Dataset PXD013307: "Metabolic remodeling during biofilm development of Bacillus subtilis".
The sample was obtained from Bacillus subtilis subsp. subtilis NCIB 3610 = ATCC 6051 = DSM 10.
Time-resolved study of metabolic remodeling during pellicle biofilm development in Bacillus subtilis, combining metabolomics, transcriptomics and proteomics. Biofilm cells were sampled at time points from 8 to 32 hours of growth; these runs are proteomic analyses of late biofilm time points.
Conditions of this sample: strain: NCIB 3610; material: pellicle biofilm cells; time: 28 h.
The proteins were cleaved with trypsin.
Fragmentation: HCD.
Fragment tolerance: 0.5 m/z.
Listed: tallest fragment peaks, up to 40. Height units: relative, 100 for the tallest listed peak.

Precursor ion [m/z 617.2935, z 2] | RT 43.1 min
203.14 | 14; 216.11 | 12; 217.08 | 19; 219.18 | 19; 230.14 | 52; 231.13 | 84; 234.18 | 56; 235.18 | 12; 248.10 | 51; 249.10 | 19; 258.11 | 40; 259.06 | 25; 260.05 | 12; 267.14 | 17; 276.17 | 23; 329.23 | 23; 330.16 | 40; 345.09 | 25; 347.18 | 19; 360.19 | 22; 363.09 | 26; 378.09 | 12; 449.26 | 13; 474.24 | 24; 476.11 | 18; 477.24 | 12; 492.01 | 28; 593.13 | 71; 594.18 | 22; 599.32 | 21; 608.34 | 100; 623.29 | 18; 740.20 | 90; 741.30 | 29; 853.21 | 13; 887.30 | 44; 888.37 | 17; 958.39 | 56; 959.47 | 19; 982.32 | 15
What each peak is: 234.18 = y2, 363.09 = y3, 492.01 = y4, 593.13 = y5, 740.20 = y6, 887.30 = y7, 958.39 = y8, 276.17 = b2, 347.18 = b3, 216.11 = y2-H2O, 217.08 = y2-NH3, 345.09 = y3-H2O, 258.11 = b2-H2O, 329.23 = b3-H2O, 330.16 = b3-NH3, 476.11 = b4-H2O, 623.29 = b5-H2O, 853.21 = b7-H2O, 982.32 = b8-H2O, 248.10 = a2, 608.34 = prec-H2O^2+, 594.18 = y5 13C, 741.30 = y6 13C, 888.37 = y7 13C, 959.47 = y8 13C
Matches:
* QFAFFTEESK, 99%
Mods: none; Monoisotopic mass: 1232.5714 Da; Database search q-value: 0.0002; Protein's organism: Bacillus subtilis; Measured neutral mass: 1232.572 Da; Order taken from the database: Q1-F2, S9-K10